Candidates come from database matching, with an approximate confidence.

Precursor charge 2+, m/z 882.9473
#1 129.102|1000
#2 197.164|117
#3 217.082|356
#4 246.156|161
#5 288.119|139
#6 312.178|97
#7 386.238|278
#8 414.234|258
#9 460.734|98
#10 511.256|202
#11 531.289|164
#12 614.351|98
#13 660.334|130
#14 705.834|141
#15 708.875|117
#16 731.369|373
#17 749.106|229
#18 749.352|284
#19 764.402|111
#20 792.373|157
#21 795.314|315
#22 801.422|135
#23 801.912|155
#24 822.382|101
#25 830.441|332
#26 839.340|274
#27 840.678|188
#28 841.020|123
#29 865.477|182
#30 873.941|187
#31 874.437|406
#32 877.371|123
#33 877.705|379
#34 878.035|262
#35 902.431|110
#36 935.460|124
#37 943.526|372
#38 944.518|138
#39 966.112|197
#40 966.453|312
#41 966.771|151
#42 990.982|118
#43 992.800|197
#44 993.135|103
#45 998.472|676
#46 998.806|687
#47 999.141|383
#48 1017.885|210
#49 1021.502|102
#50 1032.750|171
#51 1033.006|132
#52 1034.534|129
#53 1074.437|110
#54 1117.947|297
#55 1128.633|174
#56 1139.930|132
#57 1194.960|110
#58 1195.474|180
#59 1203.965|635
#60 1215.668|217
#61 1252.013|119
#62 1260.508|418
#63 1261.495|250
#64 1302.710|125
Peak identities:
* 246.16 = y2
* 386.24 = internal SGKL
* 531.29 = y5
* 660.33 = y6
* 708.88 = y14²⁺
* 731.37 = y7
* 764.40 = y15-NH3²⁺
* 801.42 = y16²⁺
* 822.38 = b8
* 830.44 = y8
* 873.94 = precursor-H2O²⁺
* 874.44 = precursor-NH3²⁺
* 935.46 = b9
* 943.53 = y9
* 1034.53 = b10
* 1128.63 = y11
* 1215.67 = y12
* 1302.71 = y13
Peptide matches:
1) YGQNSSGKLVAEGVEAR (confidence 99%)
PTMs: none; Formula: C74H121N23O27; Theoretical neutral mass: 1763.8802 Da; Explained intensity: 25%; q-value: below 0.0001; Source protein: Inosine-5'-monophosphate dehydrogenase (guaB, B2UQ38); Residues: 401-417; Species: Akkermansia muciniphila; Observed mass: 1763.880 Da; Stretches of unproven order: G2-Q3, G7-K8, G13-E15, A16-R17

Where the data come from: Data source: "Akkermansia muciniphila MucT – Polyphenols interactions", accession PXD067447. Species: Akkermansia muciniphila ATCC BAA-835. Sample details: strain: MucT (ATCC BAA-835); material: cells; medium: basal medium; treatment: vehicle control; time: 21 h. The peptides result from digestion with trypsin. Fragmentation by HCD; spectra measured on Orbitrap Exploris 480.